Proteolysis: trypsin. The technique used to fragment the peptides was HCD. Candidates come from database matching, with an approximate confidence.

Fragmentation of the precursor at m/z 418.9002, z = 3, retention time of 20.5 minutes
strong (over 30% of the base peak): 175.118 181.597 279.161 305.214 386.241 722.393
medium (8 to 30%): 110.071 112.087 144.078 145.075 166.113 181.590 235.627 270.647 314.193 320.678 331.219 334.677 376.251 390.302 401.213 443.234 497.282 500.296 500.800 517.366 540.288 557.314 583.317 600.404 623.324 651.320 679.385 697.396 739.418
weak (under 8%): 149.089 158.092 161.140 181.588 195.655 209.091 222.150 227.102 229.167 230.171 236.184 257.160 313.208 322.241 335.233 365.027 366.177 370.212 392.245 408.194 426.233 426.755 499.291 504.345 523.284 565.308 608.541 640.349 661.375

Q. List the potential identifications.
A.
1) (tmtpro)-IVT(ph)PERR [0.99]

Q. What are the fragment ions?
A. 112.087 [immonium R-NH3], 158.092 [y1-NH3+], 166.113 [y2++], 175.118 [y1+], 209.091 [PE-H2O internal], 227.102 [PE internal], 270.647 [y4-NH3++], 279.161 [y4++], 305.214 [intact tag], 313.208 [y2-H2O+], 314.193 [y2-NH3+], 320.678 [y5-H3PO4++], 331.219 [y2+], 370.212 [y6-H3PO4++], 386.241 [parent-H3PO4+++], 390.302 [a1+], 443.234 [y3-NH3+], 517.366 [b2+], 540.288 [y4-NH3+], 557.314 [y4+], 600.404 [b3-H3PO4+], 640.349 [y5-H3PO4+], 739.418 [y6-H3PO4+]

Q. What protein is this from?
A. Caveolae-associated protein 4 (Cavin4, A2AMM0), residues 224 to 230.

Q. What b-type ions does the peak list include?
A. b2.